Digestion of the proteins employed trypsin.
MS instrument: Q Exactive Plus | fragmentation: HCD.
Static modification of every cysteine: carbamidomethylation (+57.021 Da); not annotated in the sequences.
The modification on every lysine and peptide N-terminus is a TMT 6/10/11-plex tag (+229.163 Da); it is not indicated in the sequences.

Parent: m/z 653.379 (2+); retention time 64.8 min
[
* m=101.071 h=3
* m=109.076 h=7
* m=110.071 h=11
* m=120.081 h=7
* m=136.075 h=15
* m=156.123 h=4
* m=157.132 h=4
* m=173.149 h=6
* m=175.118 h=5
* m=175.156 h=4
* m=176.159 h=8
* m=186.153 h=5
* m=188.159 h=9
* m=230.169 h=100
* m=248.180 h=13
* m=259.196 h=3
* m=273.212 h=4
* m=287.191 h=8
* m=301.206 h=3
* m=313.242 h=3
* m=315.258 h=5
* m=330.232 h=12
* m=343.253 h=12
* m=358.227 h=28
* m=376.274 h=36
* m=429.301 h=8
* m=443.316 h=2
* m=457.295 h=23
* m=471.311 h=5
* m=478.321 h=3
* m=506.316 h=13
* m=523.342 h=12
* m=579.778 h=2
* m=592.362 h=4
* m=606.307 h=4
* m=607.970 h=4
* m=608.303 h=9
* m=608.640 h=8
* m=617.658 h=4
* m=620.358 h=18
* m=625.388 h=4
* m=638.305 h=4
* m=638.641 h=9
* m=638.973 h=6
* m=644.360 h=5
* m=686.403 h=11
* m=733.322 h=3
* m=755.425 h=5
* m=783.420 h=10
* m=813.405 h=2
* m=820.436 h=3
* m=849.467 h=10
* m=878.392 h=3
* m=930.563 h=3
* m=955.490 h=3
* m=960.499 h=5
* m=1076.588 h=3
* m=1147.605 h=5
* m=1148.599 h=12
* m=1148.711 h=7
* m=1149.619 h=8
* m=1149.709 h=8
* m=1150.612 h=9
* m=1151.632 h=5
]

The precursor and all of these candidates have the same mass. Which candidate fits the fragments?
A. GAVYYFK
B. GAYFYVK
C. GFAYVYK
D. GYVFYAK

Option A: GAVYYFK.

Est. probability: 99%
Assigned peaks:
120.081 → Imm-F
136.075 → Imm-Y
230.169 → intact tag
259.196 → a1
287.191 → b1
330.232 → a2
358.227 → b2
376.274 → y1
429.301 → a3
457.295 → b3
506.316 → y2-NH3
523.342 → y2
592.362 → a4
620.358 → b4
686.403 → y3
755.425 → a5
783.420 → b5
849.467 → y4